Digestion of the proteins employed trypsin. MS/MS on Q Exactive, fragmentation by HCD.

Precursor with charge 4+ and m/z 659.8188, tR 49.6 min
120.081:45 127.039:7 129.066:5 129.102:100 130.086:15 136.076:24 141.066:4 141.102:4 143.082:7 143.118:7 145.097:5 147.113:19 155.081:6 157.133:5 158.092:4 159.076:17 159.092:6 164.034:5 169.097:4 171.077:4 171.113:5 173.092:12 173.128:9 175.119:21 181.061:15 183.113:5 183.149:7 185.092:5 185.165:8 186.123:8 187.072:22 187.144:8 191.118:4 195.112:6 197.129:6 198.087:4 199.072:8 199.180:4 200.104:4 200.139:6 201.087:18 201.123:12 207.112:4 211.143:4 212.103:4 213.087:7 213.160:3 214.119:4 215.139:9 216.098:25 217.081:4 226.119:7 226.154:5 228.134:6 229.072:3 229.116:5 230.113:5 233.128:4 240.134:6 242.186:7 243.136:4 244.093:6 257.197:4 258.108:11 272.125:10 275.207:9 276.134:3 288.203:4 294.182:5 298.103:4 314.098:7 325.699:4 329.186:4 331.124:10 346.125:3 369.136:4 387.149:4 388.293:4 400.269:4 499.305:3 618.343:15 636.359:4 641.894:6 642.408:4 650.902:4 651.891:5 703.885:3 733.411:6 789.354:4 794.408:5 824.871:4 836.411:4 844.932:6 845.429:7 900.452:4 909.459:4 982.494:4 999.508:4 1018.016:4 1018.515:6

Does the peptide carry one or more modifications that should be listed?
No modification to report.

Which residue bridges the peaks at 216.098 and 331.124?
The observed gap, 115.026, agrees with the residue mass of aspartate (D), 115.027.

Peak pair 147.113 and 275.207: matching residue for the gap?
The difference is 128.094, which corresponds to lysine (K), residue mass 128.095.

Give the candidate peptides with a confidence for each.
SQDAAEAFQTGLRFDHESEELKK, confident

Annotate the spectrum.
120.081: immonium F; 129.102: y1-H2O; 130.086: y1-NH3; 147.113: y1; 198.087: b2-H2O; 199.072: b2-NH3; 216.098: b2; 257.197: y2-H2O; 258.108: internal-DAA; 272.125: internal-AAE; 275.207: y2; 314.098: b3-NH3; 331.124: b3; 346.125: internal-ESE; 387.149: internal-DAAE; 388.293: y3; 733.411: y6; 794.408: y13++; 836.411: y14-NH3++; 844.932: y14++; 845.429: y7-NH3; 900.452: y15-NH3++; 982.494: y16++; 999.508: y8; 1018.016: y17++; 1018.515: y17++ iso1

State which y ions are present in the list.
y1, y2, y3, y6, y8, y13, y14, y16 and y17.

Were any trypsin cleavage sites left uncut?
2 found, after R13 and K22.

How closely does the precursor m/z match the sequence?
The m/z calculates to 659.8201, so the error is -2.0 ppm.

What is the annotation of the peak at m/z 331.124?
m/z 331.124: b3, the first 3 residues (SQD), charge 1+.